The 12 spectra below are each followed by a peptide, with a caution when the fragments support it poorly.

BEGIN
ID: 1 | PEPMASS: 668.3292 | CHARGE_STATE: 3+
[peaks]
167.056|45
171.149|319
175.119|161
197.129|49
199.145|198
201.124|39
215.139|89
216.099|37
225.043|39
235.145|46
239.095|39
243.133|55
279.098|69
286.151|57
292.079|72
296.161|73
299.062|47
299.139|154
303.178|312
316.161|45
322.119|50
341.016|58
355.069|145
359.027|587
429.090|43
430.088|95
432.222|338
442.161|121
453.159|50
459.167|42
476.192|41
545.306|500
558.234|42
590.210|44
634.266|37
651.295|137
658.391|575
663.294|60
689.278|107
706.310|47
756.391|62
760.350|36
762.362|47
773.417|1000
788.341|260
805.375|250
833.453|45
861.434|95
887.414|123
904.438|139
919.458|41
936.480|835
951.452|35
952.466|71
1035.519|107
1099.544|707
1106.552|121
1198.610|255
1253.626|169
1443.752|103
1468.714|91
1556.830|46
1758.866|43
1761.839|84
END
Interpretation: VVMC(cam)SGK(carb)VYYDLLEQR
Match confidence: fairly high
Calculated monoisotopic mass: 2001.9652 Da; Neutral mass: 2001.966 Da; Residues whose order the peaks leave open: M3-G6
Interpreted peaks:
a2 171.15
y1 175.12
b2 199.15
int. LE-CO 215.14
int. LE 243.13
int. YD 279.10
y2-NH3 286.15
int. MC(cam) 292.08
y2 303.18
int. SGK(carb) 316.16
y3 432.22
int. YYD 442.16
int. C(cam)SGK(carb) 476.19
y4 545.31
b6 634.27
y5 658.39
y6-NH3 756.39
y6 773.42
b7-NH3 788.34
b7 805.38
b8-NH3 887.41
b8 904.44
y7-NH3 919.46
y7 936.48
y15²⁺ 952.47
y8 1099.54
y9 1198.61

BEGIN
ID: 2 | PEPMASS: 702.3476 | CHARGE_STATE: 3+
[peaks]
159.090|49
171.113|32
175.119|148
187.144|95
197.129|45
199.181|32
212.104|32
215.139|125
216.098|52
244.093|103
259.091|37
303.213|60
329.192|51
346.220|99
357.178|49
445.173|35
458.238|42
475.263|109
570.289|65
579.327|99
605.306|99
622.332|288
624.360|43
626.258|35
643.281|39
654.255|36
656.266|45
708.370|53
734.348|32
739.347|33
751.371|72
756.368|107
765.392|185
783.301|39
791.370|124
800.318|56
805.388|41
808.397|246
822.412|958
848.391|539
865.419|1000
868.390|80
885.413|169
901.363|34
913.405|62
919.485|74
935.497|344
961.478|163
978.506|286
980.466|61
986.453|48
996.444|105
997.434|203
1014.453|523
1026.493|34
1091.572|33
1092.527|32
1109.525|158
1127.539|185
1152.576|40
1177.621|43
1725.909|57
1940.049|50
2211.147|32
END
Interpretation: ITSGPNWEEILGGEFEK(carb)R
Match confidence: fairly high
Calculated monoisotopic mass: 2104.0225 Da; Neutral mass: 2104.021 Da; Residues whose order the peaks leave open: I1-T2, S3-N6
Interpreted peaks:
Imm-W 159.09
int. LG 171.11
y1 175.12
a2 187.14
b2-H2O 197.13
int. PN 212.10
b2 215.14
int. GGE 244.09
int. EE 259.09
y2-NH3 329.19
y2 346.22
int. LGGE 357.18
int. WEE 445.17
y3-NH3 458.24
y3 475.26
b6 570.29
y4-NH3 605.31
y4 622.33
int. PNWEE 656.27
y5-NH3 734.35
b7-NH3 739.35
y5 751.37
b7 756.37
y6-NH3 791.37
y6 808.40
y7-NH3 848.39
y7 865.42
b8-NH3 868.39
b8 885.41
y8-NH3 961.48
y8 978.51
a9 986.45
b9-H2O 996.44
b9-NH3 997.43
b9 1014.45
b10-H2O 1109.53
b10 1127.54

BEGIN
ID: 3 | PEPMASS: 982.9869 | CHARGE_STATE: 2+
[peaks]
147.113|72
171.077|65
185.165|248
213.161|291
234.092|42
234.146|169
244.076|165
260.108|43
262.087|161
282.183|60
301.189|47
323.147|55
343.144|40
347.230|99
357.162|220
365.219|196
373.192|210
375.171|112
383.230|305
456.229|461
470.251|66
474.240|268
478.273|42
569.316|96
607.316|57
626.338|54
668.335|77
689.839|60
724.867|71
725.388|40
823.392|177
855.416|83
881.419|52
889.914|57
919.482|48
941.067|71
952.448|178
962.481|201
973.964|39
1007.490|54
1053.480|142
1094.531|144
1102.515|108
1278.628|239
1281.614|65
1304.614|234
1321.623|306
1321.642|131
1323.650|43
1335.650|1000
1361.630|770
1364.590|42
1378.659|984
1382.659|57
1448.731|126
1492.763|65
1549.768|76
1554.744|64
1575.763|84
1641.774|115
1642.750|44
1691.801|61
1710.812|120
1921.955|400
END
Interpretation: IVC(cam)TIGPK(carb)TESEEMLSK
Match confidence: fairly high
Calculated monoisotopic mass: 1963.9595 Da; Neutral mass: 1963.959 Da; Residues whose order the peaks leave open: I1-V2, P7-K8, T9-E10, S11-E12
Interpreted peaks:
y1 147.11
a2 185.17
b2 213.16
int. C(cam)T-CO 234.09
y2 234.15
int. C(cam)T-H2O 244.08
int. VC(cam) 260.11
int. C(cam)T 262.09
y3 347.23
int. C(cam)TI-H2O 357.16
b3 373.19
int. C(cam)TI 375.17
b4-H2O 456.23
b4 474.24
y4 478.27
b5-H2O 569.32
y5 607.32
b6-H2O 626.34
y12²⁺ 689.84
y7 823.39
y9 1053.48
y11-NH3 1304.61
y11 1321.62
y12-NH3 1361.63
y12 1378.66
y14-NH3 1575.76

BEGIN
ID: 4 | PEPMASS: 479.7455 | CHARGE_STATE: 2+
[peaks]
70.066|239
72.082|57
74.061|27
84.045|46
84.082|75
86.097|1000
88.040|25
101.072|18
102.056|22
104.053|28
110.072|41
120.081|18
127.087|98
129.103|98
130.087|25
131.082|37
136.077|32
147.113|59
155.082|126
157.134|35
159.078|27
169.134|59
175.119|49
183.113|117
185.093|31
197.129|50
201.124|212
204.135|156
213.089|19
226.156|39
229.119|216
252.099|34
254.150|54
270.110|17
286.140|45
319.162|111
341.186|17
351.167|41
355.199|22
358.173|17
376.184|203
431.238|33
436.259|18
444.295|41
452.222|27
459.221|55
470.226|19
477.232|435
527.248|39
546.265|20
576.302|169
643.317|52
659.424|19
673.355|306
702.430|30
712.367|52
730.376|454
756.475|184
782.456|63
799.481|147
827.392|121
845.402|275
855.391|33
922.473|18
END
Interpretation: LDGPVTGN(deam)GK
Match confidence: high
Calculated monoisotopic mass: 957.4767 Da; Neutral mass: 957.476 Da; Residues whose order the peaks leave open: none
Interpreted peaks:
Imm-P 70.07
Imm-V 72.08
Imm-T 74.06
Imm-K-NH3 84.08
Imm-L/I 86.10
Imm-D 88.04
int. GP-CO 127.09
y1-H2O 129.10
y1-NH3 130.09
int. TG-CO 131.08
y1 147.11
int. GP 155.08
int. TG 159.08
int. PV-CO 169.13
int. PV 197.13
a2 201.12
y2 204.14
b2 229.12
int. GPV 254.15
int. DGP 270.11
b3 286.14
y3 319.16
int. GPVT 355.20
y4-H2O 358.17
y4 376.18
y5-H2O 459.22
int. PVTGN(deam) 470.23
y5 477.23
int. PVTGN(deam)G 527.25
y6 576.30
y7 673.36
y8-H2O 712.37
y8 730.38
y9-H2O 827.39
y9 845.40

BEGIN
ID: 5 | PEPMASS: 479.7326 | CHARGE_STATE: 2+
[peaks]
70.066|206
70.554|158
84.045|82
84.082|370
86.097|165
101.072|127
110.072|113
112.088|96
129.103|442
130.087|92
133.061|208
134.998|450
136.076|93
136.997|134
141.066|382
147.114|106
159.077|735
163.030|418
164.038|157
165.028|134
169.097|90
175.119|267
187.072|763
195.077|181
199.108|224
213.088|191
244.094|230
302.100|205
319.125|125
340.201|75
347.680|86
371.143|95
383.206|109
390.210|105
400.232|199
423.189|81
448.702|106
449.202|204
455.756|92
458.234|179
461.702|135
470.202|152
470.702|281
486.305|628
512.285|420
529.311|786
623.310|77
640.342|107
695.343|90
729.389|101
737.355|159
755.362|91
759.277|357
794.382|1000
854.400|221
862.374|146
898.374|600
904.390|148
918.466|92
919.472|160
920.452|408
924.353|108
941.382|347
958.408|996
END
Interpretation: GEDQPNK(carb)K
Match confidence: fairly high
Calculated monoisotopic mass: 957.4516 Da; Neutral mass: 957.451 Da; Residues whose order the peaks leave open: G1-E2, P5-K7
Interpreted peaks:
Imm-P 70.07
Imm-E-H2O 84.05
Imm-K-NH3 84.08
Imm-Q 101.07
y1-H2O 129.10
y1-NH3 130.09
y1 147.11
a2 159.08
b2 187.07
b3 302.10
int. PNK(carb) 383.21
y4-NH3 512.29
y4 529.31
y5-NH3 640.34
y6-NH3 755.36

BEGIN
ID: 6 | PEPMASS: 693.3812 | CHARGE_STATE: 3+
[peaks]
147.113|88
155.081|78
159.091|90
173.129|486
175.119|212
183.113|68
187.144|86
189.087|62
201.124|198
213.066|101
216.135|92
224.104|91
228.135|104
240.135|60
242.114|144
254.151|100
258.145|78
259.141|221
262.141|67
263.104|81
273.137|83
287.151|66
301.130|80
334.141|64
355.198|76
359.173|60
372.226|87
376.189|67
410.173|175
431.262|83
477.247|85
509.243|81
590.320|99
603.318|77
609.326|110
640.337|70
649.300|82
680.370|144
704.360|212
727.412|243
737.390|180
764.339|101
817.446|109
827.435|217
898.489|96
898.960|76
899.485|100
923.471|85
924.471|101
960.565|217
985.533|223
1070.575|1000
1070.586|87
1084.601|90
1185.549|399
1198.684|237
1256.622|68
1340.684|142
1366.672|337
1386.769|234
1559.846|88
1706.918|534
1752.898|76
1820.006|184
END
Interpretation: SK(carb)IFDFVKPGVITGDGVQK
Match confidence: fairly high
Calculated monoisotopic mass: 2077.1208 Da; Neutral mass: 2077.122 Da; Residues whose order the peaks leave open: S1-K2, D5-V7, P9-V11, G14-D15, G16-Q18
Interpreted peaks:
y1 147.11
y4²⁺ 216.14
b2-NH3 242.11
int. PGV 254.15
y2-NH3 258.15
b2 259.14
b3-NH3 355.20
b3 372.23
int. IFD 376.19
int. FDF 410.17
y4 431.26
int. FDFV 509.24
y6 603.32
y7 704.36
y8 817.45
y9-NH3 899.49
y11 1070.59
y12 1198.68
y15 1559.85
y16 1706.92
y17 1820.01

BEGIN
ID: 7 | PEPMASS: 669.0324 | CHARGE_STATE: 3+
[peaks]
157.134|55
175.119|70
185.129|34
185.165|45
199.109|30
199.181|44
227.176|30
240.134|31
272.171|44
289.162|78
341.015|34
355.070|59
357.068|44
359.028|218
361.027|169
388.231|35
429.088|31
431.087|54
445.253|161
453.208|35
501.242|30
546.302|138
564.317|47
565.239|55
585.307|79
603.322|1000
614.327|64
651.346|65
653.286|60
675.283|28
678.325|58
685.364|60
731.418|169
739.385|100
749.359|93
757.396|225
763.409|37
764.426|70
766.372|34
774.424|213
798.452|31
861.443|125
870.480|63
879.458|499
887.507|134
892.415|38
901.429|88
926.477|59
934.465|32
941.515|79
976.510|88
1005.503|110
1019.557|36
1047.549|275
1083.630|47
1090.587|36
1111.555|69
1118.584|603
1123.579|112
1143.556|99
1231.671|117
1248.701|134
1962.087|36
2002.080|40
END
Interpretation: LLAEHSLDPAAIK(carb)GTGVGGR
Match confidence: fairly high
Calculated monoisotopic mass: 2004.0752 Da; Neutral mass: 2004.075 Da; Residues whose order the peaks leave open: A3-H5
Interpreted peaks:
int. LA-CO 157.13
y1 175.12
int. LA 185.13
a2 199.18
b2 227.18
int. PAA 240.13
y3 289.16
y4 388.23
y5 445.25
int. HSLD 453.21
y6 546.30
b5 564.32
y7-H2O 585.31
y7 603.32
b6 651.35
y8-NH3 757.40
b7 764.43
y8 774.42
b8-H2O 861.44
y9-NH3 870.48
b8 879.46
y9 887.51
y10-NH3 941.52
b9 976.51
a10 1019.56
b10 1047.55
a11 1090.59
b11 1118.58
b12 1231.67

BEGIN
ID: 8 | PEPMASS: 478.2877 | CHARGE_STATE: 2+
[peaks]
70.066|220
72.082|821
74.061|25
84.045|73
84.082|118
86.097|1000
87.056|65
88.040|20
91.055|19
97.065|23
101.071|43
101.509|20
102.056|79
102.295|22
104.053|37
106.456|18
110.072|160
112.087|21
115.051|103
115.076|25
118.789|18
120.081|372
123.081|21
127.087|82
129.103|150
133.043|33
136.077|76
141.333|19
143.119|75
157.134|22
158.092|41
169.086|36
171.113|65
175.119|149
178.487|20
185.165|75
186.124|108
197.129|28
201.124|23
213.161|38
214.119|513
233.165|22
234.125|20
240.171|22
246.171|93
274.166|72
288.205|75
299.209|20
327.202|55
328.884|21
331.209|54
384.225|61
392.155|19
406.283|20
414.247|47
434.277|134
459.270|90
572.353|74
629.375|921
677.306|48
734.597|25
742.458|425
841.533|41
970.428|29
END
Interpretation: (carb)-AVLGLQGVR
Match confidence: fairly high
Calculated monoisotopic mass: 954.5611 Da; Neutral mass: 954.561 Da; Residues whose order the peaks leave open: G7-V8
Interpreted peaks:
Imm-V 72.08
Imm-Q-NH3 84.05
Imm-L/I 86.10
a1 87.06
Imm-Q 101.07
Imm-R-NH3 112.09
b1 115.05
int. LG-CO 143.12
y1-NH3 158.09
int. LG 171.11
y1 175.12
int. VL-CO 185.17
a2 186.12
int. VL 213.16
b2 214.12
a3 299.21
b3 327.20
y3 331.21
b4 384.23
y4 459.27
y5 572.35
y6 629.38
y7 742.46
y8 841.53

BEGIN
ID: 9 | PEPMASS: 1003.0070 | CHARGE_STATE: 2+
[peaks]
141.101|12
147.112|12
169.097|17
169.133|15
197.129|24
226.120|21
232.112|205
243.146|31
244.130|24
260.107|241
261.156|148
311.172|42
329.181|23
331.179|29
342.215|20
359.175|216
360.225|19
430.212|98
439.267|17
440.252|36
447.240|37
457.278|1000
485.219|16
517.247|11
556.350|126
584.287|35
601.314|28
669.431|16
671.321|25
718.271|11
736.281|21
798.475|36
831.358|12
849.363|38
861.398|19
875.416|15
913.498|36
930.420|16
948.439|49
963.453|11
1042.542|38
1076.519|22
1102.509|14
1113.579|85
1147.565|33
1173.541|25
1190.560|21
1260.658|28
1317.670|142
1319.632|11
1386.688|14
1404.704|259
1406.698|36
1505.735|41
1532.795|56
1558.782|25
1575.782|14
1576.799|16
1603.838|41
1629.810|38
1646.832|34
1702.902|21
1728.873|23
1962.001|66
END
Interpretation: C(cam)VVAK(carb)SGFAEDEIVPVNK
Match confidence: fairly high
Calculated monoisotopic mass: 2003.9986 Da; Neutral mass: 2003.999 Da; Residues whose order the peaks leave open: C1-V2
Interpreted peaks:
y1 147.11
int. VP-CO 169.13
int. VP 197.13
a2 232.11
y2-H2O 243.15
y2-NH3 244.13
b2 260.11
y2 261.16
int. PVN 311.17
a3 331.18
y3-H2O 342.22
b3 359.18
y3 360.23
b4 430.21
y4-H2O 439.27
y4-NH3 440.25
y4 457.28
y5 556.35
b5-NH3 584.29
b5 601.31
y6 669.43
b6-NH3 671.32
y7 798.48
b8-NH3 875.42
y8 913.50
y9 1042.54
y10 1113.58
y11 1260.66
y12 1317.67
y13-H2O 1386.69
y13 1404.70
y14-NH3 1558.78
y15-NH3 1629.81
y15 1646.83
y16-NH3 1728.87

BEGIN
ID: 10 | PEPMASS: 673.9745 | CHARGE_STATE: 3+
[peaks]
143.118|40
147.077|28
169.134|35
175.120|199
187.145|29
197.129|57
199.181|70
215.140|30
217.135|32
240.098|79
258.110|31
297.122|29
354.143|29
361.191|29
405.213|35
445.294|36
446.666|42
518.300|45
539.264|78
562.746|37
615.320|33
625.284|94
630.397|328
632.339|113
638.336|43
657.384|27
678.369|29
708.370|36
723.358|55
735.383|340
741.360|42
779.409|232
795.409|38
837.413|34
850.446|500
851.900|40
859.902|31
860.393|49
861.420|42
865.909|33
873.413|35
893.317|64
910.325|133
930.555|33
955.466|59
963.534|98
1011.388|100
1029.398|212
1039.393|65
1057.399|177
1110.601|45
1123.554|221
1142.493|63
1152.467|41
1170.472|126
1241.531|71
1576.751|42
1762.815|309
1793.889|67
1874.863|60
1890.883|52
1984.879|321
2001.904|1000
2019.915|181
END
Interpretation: EQGLNSENFIAFNLTER with a calcium ion in place of two protons (+37.947 Da); the site is not settled
Match confidence: fairly high
Neutral mass: 2018.902 Da
Interpreted peaks:
y1 175.12
b2-H2O 240.10
b2 258.11
b3-H2O 297.12
y3 405.21
y4 518.30
y5-NH3 615.32
y5 632.34
y6 779.41
y7 850.45
b8 910.33
y8 963.53
a9 1029.40
b9-H2O 1039.39
b9 1057.40
y9 1110.60
b10-H2O 1152.47
b10 1170.47
b11 1241.53
y15 1762.82
y16 1890.88
p 2019.92

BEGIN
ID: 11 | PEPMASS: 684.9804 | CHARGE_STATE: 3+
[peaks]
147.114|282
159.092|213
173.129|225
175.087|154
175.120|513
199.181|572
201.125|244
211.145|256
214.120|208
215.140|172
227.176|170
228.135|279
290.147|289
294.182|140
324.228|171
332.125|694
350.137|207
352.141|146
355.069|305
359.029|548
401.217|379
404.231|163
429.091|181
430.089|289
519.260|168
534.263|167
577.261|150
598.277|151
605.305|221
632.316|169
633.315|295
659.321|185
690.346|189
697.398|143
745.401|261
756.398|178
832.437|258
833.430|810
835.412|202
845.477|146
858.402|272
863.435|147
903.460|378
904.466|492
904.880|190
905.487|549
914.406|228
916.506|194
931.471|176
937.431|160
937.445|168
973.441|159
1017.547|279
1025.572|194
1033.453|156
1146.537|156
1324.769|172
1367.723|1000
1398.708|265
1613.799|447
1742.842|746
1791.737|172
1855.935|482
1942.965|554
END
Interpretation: LIQLMNETVDGDYQTFK, carrying a calcium ion in place of two protons (+37.947 Da) at an undetermined site
Match confidence: low
Neutral mass: 2051.919 Da
Interpreted peaks:
y1 147.11
a2 199.18
b2 227.18
y2 294.18
y7 858.40
y15-H2O²⁺ 904.88
y8 973.44

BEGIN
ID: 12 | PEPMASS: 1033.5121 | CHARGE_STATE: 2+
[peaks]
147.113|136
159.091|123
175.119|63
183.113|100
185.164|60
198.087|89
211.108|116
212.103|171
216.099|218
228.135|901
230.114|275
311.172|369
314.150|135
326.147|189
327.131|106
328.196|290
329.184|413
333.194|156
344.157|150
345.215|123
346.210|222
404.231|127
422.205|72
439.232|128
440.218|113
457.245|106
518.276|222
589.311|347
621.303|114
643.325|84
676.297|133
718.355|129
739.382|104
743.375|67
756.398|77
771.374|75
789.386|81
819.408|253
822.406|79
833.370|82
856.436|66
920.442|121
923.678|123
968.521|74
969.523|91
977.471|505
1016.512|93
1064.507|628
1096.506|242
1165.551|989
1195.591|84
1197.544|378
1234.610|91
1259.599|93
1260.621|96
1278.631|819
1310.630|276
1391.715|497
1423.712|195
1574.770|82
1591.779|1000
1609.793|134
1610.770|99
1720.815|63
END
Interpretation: DDSPEGVVHEVKEWRQR
Match confidence: very low
Alternatives: DVLLM(ox)NEGELLYQGEPTK with an M+1 precursor (very low)
The fragments do not clearly separate these candidates.
Neutral mass: 2065.010 Da
Interpreted peaks, taking the likeliest candidate:
Imm-W 159.09
y1 175.12
y5-H2O 756.40

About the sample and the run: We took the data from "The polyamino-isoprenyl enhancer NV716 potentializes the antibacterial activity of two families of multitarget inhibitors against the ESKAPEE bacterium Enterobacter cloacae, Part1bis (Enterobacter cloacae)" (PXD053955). Origin (species): Enterobacter cloacae. Proteolysis was carried out with trypsin. Instrument of acquisition: Q Exactive Plus. The software merged each recognised isotope cluster into one peak at charge 1.